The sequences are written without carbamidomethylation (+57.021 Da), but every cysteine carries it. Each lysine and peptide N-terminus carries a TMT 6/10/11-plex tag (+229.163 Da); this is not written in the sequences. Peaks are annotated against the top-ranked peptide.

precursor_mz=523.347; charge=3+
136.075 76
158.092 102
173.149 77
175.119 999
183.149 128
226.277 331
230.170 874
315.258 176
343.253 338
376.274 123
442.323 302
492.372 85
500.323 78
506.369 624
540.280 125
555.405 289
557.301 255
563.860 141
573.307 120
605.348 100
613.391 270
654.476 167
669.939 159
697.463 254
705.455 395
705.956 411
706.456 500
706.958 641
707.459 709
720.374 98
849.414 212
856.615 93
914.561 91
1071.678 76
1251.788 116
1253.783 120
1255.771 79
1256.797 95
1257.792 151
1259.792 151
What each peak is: [(175.119, "y1 +R"), (557.301, "y5"), (914.561, "y6 +K"), (563.860, "y8++ +LV"), (613.391, "y9++ +V"), (343.253, "b1 +L"), (442.323, "b2 +V"), (555.405, "b3 +L"), (654.476, "b4 +V"), (506.369, "b5++ +K"), (697.463, "b9++"), (158.092, "y1-NH3"), (540.280, "y5-NH3"), (315.258, "a1"), (230.170, "tag ion")]
Sequence: LVLVKPLGDR - high, 99%
Elemental formula: C67[13C]8H132N16[15N]2O17; Bonds covered: 6 of 9; Source protein: Protein TASOR (TASOR, Q9UK61); Location: 456-465; Protein's organism: Homo sapiens; Neutral mass: 1567.019 Da

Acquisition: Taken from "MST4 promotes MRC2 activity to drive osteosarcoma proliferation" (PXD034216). The sample was sourced from Homo sapiens. Digestion was done with trypsin. Peptides were fragmented with HCD and the spectra were recorded on Orbitrap Fusion.